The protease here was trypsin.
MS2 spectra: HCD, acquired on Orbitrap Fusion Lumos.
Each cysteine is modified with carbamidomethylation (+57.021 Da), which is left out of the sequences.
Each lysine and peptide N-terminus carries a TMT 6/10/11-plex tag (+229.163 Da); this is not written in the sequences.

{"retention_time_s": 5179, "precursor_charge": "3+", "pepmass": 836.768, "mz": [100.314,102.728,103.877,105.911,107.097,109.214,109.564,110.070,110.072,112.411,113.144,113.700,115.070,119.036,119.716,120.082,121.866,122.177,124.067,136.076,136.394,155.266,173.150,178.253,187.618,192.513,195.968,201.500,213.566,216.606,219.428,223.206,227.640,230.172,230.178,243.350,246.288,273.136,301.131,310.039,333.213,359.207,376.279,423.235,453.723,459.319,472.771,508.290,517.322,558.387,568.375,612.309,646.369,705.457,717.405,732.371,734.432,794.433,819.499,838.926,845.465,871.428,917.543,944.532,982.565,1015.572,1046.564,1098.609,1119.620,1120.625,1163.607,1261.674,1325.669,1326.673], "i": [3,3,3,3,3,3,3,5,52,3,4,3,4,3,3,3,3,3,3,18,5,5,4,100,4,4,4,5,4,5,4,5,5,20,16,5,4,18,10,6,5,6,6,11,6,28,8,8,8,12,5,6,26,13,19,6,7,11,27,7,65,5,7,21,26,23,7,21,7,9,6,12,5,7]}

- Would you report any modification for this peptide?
  Yes. To report: oxidation on M9 and oxidation on M16.

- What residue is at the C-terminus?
  K (lysine).

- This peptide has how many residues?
  Number of residues: 17.

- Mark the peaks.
  imm H 110.072, imm F 120.082, imm Y 136.076, whole tag 230.172, y1 376.279, y2-CH4SO 459.319, b3 517.322, y3-CH4SO 558.387, b4 646.369, y4-CH4SO 705.457, b5 717.405, y5-CH4SO 819.499, b6 845.465, b7 944.532, y6-CH4SO 982.565, b8 1015.572, y6 1046.564, b9-CH4SO 1098.609, y7-CH4SO 1119.620, y7-CH4SO isotope 1120.625, b10-CH4SO 1261.674, b10 1325.669, b10 isotope 1326.673

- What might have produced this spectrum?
  LSSEAQVAM[Oxidation]YHYNFVM[Oxidation]K (prob. 0.99)

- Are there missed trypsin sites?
  None.

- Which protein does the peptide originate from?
  Reductive dehalogenase (Dhaf_0713, B8FVZ1), residues 115 to 131.

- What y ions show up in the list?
  y1 and y6.